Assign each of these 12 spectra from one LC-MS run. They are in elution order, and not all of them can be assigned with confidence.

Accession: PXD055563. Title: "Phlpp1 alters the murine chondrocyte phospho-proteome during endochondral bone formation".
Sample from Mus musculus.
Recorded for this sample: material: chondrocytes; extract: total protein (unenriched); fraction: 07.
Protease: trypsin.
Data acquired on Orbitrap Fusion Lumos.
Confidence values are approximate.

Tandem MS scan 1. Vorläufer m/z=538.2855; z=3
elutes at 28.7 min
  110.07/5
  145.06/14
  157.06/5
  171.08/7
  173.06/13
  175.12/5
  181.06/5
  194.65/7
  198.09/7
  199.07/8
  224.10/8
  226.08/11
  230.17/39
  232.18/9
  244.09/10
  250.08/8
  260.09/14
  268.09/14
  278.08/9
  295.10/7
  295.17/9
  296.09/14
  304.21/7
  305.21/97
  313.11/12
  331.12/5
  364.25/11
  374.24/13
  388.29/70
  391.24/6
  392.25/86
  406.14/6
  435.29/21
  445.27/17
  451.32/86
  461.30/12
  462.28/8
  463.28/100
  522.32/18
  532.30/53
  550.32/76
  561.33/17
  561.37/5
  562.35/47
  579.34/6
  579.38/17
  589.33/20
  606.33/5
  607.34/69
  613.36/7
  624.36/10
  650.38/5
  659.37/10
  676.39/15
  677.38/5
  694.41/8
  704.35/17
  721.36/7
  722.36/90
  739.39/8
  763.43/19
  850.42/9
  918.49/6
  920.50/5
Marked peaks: none made
Proposed peptide: unknown
Measured neutral mass: 1611.835 Da

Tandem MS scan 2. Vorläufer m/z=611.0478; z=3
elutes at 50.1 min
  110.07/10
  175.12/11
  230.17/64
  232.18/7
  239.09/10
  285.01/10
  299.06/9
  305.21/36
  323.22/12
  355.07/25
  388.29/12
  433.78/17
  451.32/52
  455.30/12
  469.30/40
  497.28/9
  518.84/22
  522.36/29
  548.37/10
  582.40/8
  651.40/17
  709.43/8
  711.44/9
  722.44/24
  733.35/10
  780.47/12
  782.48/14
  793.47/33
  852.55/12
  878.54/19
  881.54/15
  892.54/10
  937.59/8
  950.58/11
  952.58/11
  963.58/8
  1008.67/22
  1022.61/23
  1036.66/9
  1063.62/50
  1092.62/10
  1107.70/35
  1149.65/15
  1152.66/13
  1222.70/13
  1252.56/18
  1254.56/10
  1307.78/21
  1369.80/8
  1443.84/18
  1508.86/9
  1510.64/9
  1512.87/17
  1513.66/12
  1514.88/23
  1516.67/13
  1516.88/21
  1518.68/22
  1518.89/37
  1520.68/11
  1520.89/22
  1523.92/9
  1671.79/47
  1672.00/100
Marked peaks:
- 305.21: intact tag
- 433.78: b2++
- 451.32: y1
- 469.30: b3++
- 518.84: b4++
- 522.36: y2
- 651.40: y3
- 722.44: y4
- 793.47: y5
- 892.54: y6
- 937.59: b3
- 963.58: y7
- 1008.67: a4
- 1036.66: b4
- 1092.62: y8
- 1107.70: b5
- 1307.78: b7
Proposed peptide: [+304.2071]-K[+304.2071]EAVAAEAK[+304.2071] as its M+2 isotope (0.99)
Modifications: a TMTpro tag on the N-terminus, a TMTpro tag on K1 and a TMTpro tag on K9
Share of listed intensity explained: 32%
Bonds covered: 8 of 8
Measured neutral mass: 1830.122 Da (M+2 peak)
Order not fixed by the main ion series: none

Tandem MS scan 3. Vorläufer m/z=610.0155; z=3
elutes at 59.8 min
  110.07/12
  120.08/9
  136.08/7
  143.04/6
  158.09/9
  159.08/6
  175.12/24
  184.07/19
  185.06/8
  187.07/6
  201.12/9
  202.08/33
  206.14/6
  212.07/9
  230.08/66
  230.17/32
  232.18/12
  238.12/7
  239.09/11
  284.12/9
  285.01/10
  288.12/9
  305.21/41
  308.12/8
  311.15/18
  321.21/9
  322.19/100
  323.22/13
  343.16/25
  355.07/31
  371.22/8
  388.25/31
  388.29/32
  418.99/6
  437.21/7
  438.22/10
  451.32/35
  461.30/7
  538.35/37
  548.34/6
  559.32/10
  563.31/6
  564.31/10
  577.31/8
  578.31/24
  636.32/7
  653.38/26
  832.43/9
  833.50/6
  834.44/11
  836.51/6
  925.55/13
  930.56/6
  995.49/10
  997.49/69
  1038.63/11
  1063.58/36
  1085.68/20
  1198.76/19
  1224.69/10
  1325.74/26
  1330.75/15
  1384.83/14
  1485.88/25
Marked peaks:
- 202.08: a2
- 212.07: b2-H2O
- 230.08: b2
- 288.12: internal TGE
- 305.21: intact tag
- 343.16: b3
- 451.32: y1
- 538.35: y2
- 653.38: y3
- 1085.68: y4
- 1198.76: y5
- 1384.83: y7
- 1485.88: y8
Proposed peptide: NDITGELK[+304.2071]DSK[+304.2071] (0.99)
Modifications: a TMTpro tag on K8 and a TMTpro tag on K11
Error: +0.6 ppm
Share of listed intensity explained: 31%
Bonds covered: 8 of 10
Measured neutral mass: 1827.025 Da
Order not fixed by the main ion series: N1-D2, G5-E6

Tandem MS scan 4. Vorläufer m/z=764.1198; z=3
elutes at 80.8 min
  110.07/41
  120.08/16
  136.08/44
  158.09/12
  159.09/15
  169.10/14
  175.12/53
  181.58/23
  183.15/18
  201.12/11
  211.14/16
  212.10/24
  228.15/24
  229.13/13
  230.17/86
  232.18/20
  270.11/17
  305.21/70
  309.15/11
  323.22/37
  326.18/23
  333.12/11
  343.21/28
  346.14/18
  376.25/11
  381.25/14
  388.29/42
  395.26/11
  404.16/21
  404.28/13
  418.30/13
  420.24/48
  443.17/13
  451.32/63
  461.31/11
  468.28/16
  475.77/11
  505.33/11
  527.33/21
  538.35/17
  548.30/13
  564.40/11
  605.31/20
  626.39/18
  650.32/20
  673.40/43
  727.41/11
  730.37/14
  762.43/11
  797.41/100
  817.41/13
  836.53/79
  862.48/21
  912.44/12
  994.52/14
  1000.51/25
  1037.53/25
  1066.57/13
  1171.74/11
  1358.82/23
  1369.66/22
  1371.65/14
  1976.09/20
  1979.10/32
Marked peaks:
- 158.09: y1-NH3
- 175.12: y1
- 229.13: y2-NH3
- 305.21: intact tag
- 326.18: y3-NH3
- 343.21: y3
- 381.25: internal PLVA
- 420.24: b1
- 527.33: y5
- 548.30: b2
- 626.39: y6
- 727.41: b8++
- 836.53: y8
Proposed peptide: [+304.2071]-DQLDSTGK[+304.2071]PLVALPAR as its M+1 isotope (0.90)
Modifications: a TMTpro tag on the N-terminus and a TMTpro tag on K8
Share of listed intensity explained: 26%
Bonds covered: 7 of 15
Measured neutral mass: 2289.338 Da (M+1 peak)
Order not fixed by the main ion series: L3-K8, P9-L10, A12-L13, P14-A15

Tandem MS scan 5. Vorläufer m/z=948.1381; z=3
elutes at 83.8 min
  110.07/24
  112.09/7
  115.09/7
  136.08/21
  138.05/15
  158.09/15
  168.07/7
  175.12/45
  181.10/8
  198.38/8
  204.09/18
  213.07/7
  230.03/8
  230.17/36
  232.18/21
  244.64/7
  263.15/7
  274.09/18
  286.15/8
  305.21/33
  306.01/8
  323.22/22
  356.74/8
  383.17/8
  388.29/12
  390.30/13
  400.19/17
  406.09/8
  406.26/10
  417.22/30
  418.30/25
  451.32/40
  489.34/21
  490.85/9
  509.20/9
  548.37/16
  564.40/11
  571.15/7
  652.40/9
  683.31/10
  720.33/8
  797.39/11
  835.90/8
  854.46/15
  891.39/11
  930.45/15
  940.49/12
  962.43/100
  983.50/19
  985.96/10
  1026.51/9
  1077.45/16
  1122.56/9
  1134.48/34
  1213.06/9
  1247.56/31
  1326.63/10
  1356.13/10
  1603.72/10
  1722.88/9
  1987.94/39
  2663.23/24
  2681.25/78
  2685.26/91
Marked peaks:
- 112.09: imm(R-NH3)
- 136.08: imm(Y)
- 158.09: y1-NH3
- 175.12: y1
- 286.15: y2-NH3
- 305.21: intact tag
- 390.30: a1
- 400.19: y3-NH3
- 417.22: y3
- 418.30: b1
- 489.34: b2
- 652.40: b3
- 720.33: y6
- 854.46: b5
- 891.39: y8
- 940.49: b14++
- 962.43: y9
- 983.50: b6
- 985.96: y18-NH3++
- 1077.45: y10
- 1134.48: y11
- 1247.56: y12
- 1603.72: y15
- 1987.94: y18
Proposed peptide: [+304.2071]-IAYSDEVRNELLGDAGNSSENQR as its M+1 isotope (0.99)
Modifications: a TMTpro tag on the N-terminus
Share of listed intensity explained: 46%
Bonds covered: 14 of 22
Measured neutral mass: 2841.392 Da (M+1 peak)
Order not fixed by the main ion series: S4-D5, V7-R8, N9-L11, G16-N17, S18-E20, N21-Q22

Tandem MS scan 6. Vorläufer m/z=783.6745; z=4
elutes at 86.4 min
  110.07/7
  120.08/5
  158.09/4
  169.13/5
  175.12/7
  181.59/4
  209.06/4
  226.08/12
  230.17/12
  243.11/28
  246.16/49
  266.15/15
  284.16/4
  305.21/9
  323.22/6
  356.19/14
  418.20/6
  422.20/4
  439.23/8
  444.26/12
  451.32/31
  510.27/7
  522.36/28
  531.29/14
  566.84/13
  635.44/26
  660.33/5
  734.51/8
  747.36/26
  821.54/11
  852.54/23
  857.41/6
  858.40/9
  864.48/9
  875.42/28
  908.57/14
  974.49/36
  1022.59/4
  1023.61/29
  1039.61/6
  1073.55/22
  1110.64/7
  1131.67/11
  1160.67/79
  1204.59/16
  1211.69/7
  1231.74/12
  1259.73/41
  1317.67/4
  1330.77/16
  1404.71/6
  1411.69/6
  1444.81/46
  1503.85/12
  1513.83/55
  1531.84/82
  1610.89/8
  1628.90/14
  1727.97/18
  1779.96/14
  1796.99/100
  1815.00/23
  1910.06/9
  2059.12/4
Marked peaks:
- 110.07: imm(H)
- 158.09: y1-NH3
- 175.12: y1
- 246.16: y2
- 266.15: y5++
- 284.16: internal SPV
- 305.21: intact tag
- 418.20: y4
- 444.26: b7+++
- 531.29: y5
- 660.33: y6
- 747.36: y7
- 852.54: b2
- 857.41: y8-H2O
- 858.40: y8-NH3
- 864.48: b11++
- 875.42: y8
- 974.49: y9
- 1023.61: b4
- 1073.55: y10
- 1160.67: b5
- 1204.59: y11
- 1231.74: a6
- 1259.73: b6
- 1317.67: y12
- 1330.77: b7
- 1404.71: y13
- 1444.81: b8
- 1503.85: a9
- 1513.83: b9-H2O
- 1531.84: b9
- 1610.89: b10-H2O
- 1628.90: b10
- 1727.97: b11
- 1796.99: b12-H2O
- 1815.00: b12
- 1910.06: b13-H2O
- 2059.12: b14
Proposed peptide: [+304.2071]-K[+304.2071]N[+0.9840]GNHVANSPVSIMVVQSEIGDAR (0.90) or [+304.2071]-K[+304.2071]NGN[+0.9840]HVANSPVSIMVVQSEIGDAR (0.05)
These differ only in where the modification sits.
Modifications: a TMTpro tag on the N-terminus, a TMTpro tag on K1 and deamidation on N2
Error: -0.0 ppm
Share of listed intensity explained: 75%
Bonds covered: 20 of 23
Measured neutral mass: 3130.669 Da
Order not fixed by the main ion series: K1-N2, G3-N4, G21-D22

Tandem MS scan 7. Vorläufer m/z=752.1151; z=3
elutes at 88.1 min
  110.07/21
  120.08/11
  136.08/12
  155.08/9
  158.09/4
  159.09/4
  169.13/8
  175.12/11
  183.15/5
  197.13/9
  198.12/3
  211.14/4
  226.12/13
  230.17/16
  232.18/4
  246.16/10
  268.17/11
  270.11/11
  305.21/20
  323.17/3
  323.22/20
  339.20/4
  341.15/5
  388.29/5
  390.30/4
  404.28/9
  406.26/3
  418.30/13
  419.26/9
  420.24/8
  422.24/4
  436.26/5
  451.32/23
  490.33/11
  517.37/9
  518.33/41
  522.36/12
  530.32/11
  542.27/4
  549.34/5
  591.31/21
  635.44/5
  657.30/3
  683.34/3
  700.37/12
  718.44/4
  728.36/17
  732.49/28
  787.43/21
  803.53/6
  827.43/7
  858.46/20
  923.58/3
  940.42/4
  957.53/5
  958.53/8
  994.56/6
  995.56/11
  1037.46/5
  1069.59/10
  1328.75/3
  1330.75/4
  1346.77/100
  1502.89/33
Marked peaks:
- 226.12: internal PGA
- 268.17: internal AVP
- 270.11: internal PGD
- 305.21: intact tag
- 323.17: internal PGAP
- 339.20: internal APVA
- 341.15: internal PGDA
- 419.26: b2
- 422.24: internal PGAPV
- 436.26: internal PVAAP
- 451.32: y1
- 490.33: a3
- 518.33: b3
- 522.36: y2
- 549.34: internal PVAAPL
- 635.44: y3
- 732.49: y4
- 787.43: b6
- 803.53: y5
- 858.46: b7
- 957.53: b8
- 958.53: b8 13C
Proposed peptide: [+304.2071]-GGVPGDAVPGAPVAAPLAK[+304.2071] as its M+2 isotope (0.99)
Modifications: a TMTpro tag on the N-terminus and a TMTpro tag on K19
Share of listed intensity explained: 37%
Bonds covered: 10 of 18
Measured neutral mass: 2253.323 Da (M+2 peak)
Order not fixed by the main ion series: G1-G2, P4-D6, P9-A14

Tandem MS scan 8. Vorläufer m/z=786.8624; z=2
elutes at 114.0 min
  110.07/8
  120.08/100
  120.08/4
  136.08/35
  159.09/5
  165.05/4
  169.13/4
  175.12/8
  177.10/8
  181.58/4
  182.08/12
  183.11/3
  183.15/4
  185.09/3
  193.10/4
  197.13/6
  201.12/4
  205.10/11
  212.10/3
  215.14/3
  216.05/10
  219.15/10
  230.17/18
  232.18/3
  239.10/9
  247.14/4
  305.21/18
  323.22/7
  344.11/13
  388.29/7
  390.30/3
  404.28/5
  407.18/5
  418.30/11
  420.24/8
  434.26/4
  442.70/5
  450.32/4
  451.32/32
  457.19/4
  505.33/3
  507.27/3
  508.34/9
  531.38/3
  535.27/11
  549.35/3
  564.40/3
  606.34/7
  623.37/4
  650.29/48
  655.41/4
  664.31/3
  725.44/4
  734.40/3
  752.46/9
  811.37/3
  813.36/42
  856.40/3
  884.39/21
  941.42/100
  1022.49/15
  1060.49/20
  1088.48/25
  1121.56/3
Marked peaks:
- 120.08: imm(F)
- 136.08: imm(Y)
- 177.10: internal GF-CO
- 182.08: y1
- 205.10: internal GF
- 219.15: internal FV-CO
- 239.10: y2
- 247.14: internal FV
- 305.21: intact tag
- 420.24: b1
- 507.27: a2
- 535.27: b2
- 650.29: b3
- 813.36: b4
- 856.40: a5
- 884.39: b5
- 941.42: b6
- 1060.49: a7
- 1088.48: b7
Proposed peptide: [+304.2071]-DDDYAGFVFGY (0.99)
Modifications: a TMTpro tag on the N-terminus
Error: -0.1 ppm
Share of listed intensity explained: 64%
Bonds covered: 9 of 10
Measured neutral mass: 1571.710 Da
Termini: one end was not made by the enzyme
Order not fixed by the main ion series: V8-F9

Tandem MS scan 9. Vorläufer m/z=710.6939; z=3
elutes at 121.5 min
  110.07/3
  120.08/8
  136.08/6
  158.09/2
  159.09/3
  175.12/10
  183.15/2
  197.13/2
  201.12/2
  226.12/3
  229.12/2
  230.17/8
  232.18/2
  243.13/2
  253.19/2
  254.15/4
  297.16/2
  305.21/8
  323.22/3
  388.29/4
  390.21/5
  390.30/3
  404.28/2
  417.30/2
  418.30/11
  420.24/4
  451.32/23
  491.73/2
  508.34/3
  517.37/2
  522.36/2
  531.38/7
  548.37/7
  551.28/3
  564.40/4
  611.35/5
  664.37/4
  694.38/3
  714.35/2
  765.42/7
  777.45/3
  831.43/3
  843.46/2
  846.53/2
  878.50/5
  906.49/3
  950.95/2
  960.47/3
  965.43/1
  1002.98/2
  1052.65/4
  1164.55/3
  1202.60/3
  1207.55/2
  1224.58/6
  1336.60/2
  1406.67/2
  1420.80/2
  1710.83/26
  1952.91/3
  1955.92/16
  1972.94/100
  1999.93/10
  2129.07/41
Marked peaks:
- 158.09: y1-NH3
- 175.12: y1
- 305.21: intact tag
- 390.21: y3
- 420.24: b1
- 551.28: b2
- 664.37: b3
- 777.45: b4
- 831.43: y7
- 906.49: b5
- 960.47: y8
- 1207.55: y10-NH3
- 1224.58: y10
- 1336.60: y11-NH3
- 1710.83: y14
Proposed peptide: [+304.2071]-DMLLELEEQLAESQR + a sodium ion in place of a proton (+21.982 Da) (site open) (0.90)
Measured neutral mass: 2129.060 Da

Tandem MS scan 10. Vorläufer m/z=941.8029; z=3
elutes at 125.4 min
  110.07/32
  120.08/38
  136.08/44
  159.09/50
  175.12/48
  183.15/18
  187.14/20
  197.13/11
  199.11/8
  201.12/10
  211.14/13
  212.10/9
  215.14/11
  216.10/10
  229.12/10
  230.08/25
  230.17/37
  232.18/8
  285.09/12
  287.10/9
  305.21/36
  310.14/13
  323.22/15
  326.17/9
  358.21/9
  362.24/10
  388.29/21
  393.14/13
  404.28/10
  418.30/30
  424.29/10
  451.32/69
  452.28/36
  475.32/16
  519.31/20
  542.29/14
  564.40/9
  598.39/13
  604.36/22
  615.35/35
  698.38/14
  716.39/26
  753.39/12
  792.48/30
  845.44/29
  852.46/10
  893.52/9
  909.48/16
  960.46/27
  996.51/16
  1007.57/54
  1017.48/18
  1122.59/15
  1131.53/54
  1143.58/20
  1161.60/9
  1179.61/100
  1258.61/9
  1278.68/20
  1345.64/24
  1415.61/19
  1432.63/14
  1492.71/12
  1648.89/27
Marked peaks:
- 120.08: imm(F)
- 136.08: imm(Y)
- 159.09: imm(W)
- 175.12: y1
- 183.15: internal PI-CO
- 199.11: internal TP
- 201.12: internal DL-CO
- 211.14: internal PI
- 216.10: internal NT
- 229.12: internal DL
- 230.08: internal N[+0.9840]N
- 287.10: internal DGN
- 305.21: intact tag
- 358.21: internal PIF
- 424.29: a1
- 452.28: b1
- 615.35: b2
- 698.38: b3-H2O
- 716.39: b3
- 792.48: y6
- 845.44: b4
- 893.52: y7
- 960.46: b5
- 1007.57: y8
- 1017.48: b6
- 1122.59: y9
- 1131.53: b7
- 1161.60: y10-H2O
- 1179.61: y10
- 1278.68: y11
- 1415.61: b9-NH3
- 1432.63: b9
Proposed peptide: [+304.2071]-FYTEDGNWDLVGN[+0.9840]NTPIFFIR (0.98)
Modifications: a TMTpro tag on the N-terminus and deamidation on N13
Error: -0.3 ppm
Share of listed intensity explained: 60%
Bonds covered: 15 of 20
Measured neutral mass: 2822.387 Da
Order not fixed by the main ion series: W8-D9, P16-I20

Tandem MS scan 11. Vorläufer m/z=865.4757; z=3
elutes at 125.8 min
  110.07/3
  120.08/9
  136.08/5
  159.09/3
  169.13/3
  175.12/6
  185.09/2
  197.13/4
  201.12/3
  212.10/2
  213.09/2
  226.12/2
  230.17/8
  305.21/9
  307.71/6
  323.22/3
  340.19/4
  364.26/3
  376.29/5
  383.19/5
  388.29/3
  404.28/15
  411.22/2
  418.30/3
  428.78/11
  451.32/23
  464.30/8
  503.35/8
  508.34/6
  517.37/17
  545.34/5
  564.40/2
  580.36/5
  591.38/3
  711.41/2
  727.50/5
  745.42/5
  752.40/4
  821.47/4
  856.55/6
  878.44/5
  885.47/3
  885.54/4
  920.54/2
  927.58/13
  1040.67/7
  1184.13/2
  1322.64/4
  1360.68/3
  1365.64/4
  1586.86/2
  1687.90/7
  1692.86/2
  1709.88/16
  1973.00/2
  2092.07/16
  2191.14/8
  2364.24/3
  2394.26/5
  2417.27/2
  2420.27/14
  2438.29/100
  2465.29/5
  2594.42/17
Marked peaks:
- 120.08: imm(F)
- 175.12: y1
- 305.21: intact tag
- 376.29: a1
- 404.28: b1
- 503.35: b2
- 545.34: y5
- 745.42: y7
- 1360.68: y12
- 1687.90: y15
- 2092.07: y19
- 2191.14: y20
- 2594.42: precursor
Proposed peptide: [+304.2071]-VVPVADIITPNQFEAELLSGR plus a sodium ion in place of a proton (+21.982 Da), site not determined (0.40)
Measured neutral mass: 2593.405 Da

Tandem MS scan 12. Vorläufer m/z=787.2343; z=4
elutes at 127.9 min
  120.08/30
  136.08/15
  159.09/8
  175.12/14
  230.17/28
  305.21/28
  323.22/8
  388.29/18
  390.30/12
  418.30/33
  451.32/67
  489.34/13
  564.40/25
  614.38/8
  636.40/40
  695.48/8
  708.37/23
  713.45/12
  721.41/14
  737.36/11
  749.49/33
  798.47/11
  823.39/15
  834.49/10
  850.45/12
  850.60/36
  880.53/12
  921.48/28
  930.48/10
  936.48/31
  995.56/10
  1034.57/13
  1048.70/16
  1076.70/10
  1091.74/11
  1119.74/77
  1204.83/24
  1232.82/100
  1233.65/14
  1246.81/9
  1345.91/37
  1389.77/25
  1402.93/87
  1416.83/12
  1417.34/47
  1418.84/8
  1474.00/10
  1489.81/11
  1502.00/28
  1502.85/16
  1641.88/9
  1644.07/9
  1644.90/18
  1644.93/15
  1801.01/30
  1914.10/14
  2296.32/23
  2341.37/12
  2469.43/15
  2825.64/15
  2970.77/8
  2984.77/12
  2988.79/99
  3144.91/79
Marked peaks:
- 120.08: imm(F)
- 305.21: intact tag
- 390.30: a1
- 418.30: b1
- 451.32: y1
- 564.40: y2
- 850.60: b2
- 1048.70: b4
- 1091.74: a5
- 1119.74: b5
- 1204.83: a6
- 1232.82: b6
- 1345.91: b7
- 1389.77: y10
- 1402.93: b8
- 1474.00: a9
- 1502.00: b9
- 1502.85: y11
- 1644.07: b11
- 1644.93: y13
- 1801.01: y15
- 1914.10: y16
- 2296.32: y20
- 2341.37: b18
- 2469.43: b19
Proposed peptide: [+304.2071]-IK[+304.2071]PTALIGVAAIGGAFTEQILK[+304.2071] plus a sodium ion in place of a proton (+21.982 Da), site not determined (0.90)
Measured neutral mass: 3144.908 Da